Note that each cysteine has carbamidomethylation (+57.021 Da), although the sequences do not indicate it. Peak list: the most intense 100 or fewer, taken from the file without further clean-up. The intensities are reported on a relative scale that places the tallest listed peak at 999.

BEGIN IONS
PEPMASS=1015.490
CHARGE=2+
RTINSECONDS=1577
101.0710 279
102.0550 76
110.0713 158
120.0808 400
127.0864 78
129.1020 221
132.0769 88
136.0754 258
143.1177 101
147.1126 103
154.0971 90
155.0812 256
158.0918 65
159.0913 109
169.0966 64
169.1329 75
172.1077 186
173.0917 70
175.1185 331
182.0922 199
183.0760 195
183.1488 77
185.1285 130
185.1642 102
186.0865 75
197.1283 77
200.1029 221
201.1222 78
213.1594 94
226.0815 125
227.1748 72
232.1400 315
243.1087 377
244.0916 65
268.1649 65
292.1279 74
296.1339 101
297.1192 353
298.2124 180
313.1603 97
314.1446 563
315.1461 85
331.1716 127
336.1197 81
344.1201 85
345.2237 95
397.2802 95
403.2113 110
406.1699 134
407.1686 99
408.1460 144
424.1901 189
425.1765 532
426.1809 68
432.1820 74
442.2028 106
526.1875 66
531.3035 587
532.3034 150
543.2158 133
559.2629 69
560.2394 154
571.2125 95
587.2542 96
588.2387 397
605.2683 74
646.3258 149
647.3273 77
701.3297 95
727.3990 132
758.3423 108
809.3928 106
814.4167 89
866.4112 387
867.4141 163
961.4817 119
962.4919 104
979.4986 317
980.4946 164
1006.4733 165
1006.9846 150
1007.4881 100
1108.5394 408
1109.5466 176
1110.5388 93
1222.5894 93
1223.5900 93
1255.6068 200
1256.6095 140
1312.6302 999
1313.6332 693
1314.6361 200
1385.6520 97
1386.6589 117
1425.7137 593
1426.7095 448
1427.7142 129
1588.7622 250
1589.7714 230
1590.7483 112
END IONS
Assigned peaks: 175.12 [y1], 232.14 [y2], 345.22 [y3], 531.30 [y4], 646.33 [y5], 809.39 [y6], 866.41 [y7], 979.50 [y8], 1108.54 [y9], 1255.61 [y10], 1312.63 [y11], 1425.71 [y12], 1588.76 [y13], 200.10 [b2], 314.14 [b3], 442.20 [b4], 605.27 [b5], 158.09 [y1-NH3], 961.48 [y8-H2O], 182.09 [b2-H2O], 183.08 [b2-NH3], 296.13 [b3-H2O], 297.12 [b3-NH3], 424.19 [b4-H2O], 425.18 [b4-NH3], 587.25 [b5-H2O], 588.24 [b5-NH3], 701.33 [b6-NH3], 758.34 [b7-NH3], 101.07 [a1], 172.11 [a2], 186.09 [internal-AN], 243.11 [internal-NQ], 292.13 [internal-QY], 336.12 [internal-GYD], 406.17 [internal-NQY], 102.06 [imm(E)], 120.08 [imm(F)], 136.08 [imm(Y)], 159.09 [imm(W)], 315.15 [b3 M+1], 426.18 [b4-NH3 M+1], 532.30 [y4 M+1], 647.33 [y5 M+1], 867.41 [y7 M+1], 962.49 [y8-H2O M+1], 980.49 [y8 M+1], 1109.55 [y9 M+1], 1256.61 [y10 M+1], 1313.63 [y11 M+1], 1314.64 [y11 M+2], 1426.71 [y12 M+1], 1427.71 [y12 M+2], 1589.77 [y13 M+1]
Best match: QANQYLGFELGYDWLGR
Est. probability: 99%
Molecular formula: C94H132N24O27
Monoisotopic mass: 2028.9694 Da
Matched intensity: 72%
Bonds covered: 15 of 16
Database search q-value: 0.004
Measured neutral mass: 2028.965 Da
Order not shown by the fragments: Q1-A2

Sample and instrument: Protease for the digest: trypsin. These are HCD spectra acquired on Q Exactive HF.